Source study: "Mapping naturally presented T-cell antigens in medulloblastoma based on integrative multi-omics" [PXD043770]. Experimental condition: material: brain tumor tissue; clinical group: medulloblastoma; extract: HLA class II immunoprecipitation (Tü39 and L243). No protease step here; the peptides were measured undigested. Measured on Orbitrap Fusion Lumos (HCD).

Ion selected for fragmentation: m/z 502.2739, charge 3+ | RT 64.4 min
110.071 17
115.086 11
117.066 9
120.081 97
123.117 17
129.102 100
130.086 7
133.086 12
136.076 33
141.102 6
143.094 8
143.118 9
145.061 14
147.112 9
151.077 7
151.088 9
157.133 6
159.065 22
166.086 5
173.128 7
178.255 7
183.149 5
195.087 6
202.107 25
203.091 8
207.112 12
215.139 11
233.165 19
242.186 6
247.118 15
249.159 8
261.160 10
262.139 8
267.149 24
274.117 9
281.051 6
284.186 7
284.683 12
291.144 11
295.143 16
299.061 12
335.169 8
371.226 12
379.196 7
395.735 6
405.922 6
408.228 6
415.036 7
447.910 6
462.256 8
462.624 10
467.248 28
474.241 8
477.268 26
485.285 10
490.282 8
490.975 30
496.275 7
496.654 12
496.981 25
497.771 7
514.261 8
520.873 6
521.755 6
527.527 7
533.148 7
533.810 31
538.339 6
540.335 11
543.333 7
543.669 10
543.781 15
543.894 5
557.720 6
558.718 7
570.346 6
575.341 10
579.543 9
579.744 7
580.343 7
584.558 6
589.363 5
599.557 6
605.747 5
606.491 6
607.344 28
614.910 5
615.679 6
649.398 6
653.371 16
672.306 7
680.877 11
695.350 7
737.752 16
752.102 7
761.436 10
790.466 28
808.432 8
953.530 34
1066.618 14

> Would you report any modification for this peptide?
No, none to report.

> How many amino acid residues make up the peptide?
It has 13 residues.

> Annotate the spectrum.
- 147.112: y1 +K
- 262.139: y2 +D
- 462.256: y4 +TV
- 575.341: y5 +L
- 790.466: y7 +SK
- 395.735: y7++
- 953.530: y8 +Y
- 477.268: y8++
- 1066.618: y9 +L
- 533.810: y9++
- 607.344: y10++ +F
- 680.877: y11++ +F
- 145.061: b2 +GS
- 129.102: y1-H2O
- 130.086: y1-NH3
- 274.117: b3-H2O
- 117.066: a2
- 379.196: internal-YSK
- 408.228: internal-FFL
- 120.081: imm(F)
- 136.076: imm(Y)

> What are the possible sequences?
GSFFLYSKLTVDK
Reliability: 99%